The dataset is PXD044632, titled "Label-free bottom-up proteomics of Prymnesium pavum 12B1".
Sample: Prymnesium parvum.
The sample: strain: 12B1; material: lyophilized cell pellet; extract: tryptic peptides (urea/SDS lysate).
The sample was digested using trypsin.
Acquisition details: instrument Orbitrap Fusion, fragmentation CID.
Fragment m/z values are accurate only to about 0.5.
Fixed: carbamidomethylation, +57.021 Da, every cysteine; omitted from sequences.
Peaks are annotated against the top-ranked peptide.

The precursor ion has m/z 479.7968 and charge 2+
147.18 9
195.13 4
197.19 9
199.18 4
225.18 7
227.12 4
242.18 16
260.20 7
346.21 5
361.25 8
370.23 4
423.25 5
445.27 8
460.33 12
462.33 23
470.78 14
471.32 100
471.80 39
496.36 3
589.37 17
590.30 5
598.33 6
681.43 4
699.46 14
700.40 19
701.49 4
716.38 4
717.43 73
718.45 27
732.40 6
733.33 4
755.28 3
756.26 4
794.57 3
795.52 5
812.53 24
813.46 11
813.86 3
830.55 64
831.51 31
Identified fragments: 147.18 y(1) +K; 260.20 y(2) +L; 361.25 y(3) +T; 460.33 y(4) +V; 589.37 y(5) +E; 717.43 y(6) +Q; 830.55 y(7) +I; 242.18 b(2) +KI; 370.23 b(3) +Q; 598.33 b(5) +EV; 699.46 b(6) +T; 812.53 b(7) +L; 700.40 y(6)-NH3; 225.18 b(2)-NH3; 681.43 b(6)-H2O; 794.57 b(7)-H2O; 795.52 b(7)-NH3; 470.78 p-H2O²⁺; 590.30 y(5) M+1; 701.49 y(6)-NH3 M+1; 718.45 y(6) M+1; 831.51 y(7) M+1
Likeliest peptide: KIQEVTLK
Est. probability: 99%
Lower-ranked matches: n/a
PTMs: none; Formula: C43H79N11O13; Precursor error: -7.1 ppm; Intensity explained: 61%; Bonds covered: 7 of 7; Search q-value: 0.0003; Observed mass: 957.579 Da